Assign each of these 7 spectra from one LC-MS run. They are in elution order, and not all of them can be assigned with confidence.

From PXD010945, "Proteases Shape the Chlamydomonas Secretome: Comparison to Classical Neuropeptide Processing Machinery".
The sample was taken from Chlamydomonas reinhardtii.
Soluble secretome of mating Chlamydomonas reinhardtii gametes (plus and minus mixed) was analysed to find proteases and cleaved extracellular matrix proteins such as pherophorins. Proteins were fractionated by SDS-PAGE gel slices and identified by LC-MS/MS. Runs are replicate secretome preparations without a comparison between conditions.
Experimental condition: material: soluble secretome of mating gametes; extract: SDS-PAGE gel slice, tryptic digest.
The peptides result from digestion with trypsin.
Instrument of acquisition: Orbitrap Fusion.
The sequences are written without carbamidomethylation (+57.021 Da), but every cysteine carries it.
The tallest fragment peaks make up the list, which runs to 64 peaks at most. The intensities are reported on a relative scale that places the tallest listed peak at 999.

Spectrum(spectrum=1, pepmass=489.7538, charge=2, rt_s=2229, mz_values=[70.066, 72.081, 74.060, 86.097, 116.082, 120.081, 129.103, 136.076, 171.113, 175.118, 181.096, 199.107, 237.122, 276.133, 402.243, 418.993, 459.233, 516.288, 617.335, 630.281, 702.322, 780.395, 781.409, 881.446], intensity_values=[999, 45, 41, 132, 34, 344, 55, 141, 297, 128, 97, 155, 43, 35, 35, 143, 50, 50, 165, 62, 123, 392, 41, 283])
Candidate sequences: not identified

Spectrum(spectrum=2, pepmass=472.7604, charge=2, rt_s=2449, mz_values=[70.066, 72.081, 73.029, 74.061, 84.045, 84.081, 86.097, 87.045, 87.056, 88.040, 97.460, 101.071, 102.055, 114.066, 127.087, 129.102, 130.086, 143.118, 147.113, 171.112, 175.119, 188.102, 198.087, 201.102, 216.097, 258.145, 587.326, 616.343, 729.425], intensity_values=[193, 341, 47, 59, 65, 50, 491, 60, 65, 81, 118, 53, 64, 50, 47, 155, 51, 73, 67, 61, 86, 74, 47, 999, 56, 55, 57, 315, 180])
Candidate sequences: unassigned

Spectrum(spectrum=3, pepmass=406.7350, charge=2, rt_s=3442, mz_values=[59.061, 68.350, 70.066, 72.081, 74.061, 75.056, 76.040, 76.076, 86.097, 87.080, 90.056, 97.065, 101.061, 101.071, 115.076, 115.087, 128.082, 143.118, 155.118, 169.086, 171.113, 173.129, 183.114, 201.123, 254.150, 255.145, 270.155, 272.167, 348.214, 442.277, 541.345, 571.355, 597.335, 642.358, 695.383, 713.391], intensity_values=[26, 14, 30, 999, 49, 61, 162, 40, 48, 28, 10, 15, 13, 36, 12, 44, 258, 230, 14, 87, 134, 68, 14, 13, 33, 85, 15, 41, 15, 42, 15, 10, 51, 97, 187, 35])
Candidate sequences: unknown

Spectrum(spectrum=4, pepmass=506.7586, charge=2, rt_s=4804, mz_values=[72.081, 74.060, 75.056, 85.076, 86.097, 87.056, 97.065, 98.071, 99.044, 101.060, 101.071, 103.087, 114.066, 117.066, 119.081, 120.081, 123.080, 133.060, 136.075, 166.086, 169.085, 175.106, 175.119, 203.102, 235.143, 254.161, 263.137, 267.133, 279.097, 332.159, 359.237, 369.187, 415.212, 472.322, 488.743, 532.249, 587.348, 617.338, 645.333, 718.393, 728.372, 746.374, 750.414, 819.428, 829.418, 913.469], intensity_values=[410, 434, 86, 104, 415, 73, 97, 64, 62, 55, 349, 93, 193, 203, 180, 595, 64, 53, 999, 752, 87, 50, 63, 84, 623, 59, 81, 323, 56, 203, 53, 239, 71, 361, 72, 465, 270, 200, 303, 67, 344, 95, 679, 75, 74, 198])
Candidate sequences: unassigned

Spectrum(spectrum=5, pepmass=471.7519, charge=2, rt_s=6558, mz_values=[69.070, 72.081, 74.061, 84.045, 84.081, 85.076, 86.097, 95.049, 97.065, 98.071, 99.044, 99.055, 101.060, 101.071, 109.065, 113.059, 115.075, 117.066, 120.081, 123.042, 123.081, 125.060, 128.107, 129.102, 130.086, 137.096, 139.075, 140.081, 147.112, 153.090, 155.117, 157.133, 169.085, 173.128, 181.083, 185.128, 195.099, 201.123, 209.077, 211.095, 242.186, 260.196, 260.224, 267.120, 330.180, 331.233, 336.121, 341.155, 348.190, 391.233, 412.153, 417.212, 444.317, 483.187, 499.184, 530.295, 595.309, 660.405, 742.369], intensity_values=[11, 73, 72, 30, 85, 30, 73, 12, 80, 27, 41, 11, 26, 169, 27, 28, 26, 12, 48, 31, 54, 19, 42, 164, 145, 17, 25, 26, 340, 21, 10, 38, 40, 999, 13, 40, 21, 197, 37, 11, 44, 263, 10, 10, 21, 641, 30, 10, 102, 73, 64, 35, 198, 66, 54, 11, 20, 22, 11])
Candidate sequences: unknown

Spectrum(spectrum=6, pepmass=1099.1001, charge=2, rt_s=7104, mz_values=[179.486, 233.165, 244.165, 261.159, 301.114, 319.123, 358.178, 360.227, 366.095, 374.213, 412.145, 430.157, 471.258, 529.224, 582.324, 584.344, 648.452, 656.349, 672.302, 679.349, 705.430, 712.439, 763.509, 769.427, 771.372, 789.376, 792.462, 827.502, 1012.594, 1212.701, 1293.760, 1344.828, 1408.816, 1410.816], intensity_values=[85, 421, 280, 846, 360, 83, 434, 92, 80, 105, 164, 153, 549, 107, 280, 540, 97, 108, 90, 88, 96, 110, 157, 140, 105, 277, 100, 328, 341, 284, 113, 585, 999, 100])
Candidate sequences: no peptide assigned

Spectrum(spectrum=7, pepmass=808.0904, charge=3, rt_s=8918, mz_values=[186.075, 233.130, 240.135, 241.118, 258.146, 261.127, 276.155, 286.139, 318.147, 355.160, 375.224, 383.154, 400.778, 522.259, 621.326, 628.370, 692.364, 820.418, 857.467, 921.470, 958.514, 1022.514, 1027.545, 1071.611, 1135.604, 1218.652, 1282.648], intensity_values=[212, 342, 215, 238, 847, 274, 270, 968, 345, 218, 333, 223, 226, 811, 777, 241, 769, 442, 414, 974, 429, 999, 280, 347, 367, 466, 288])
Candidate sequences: not identified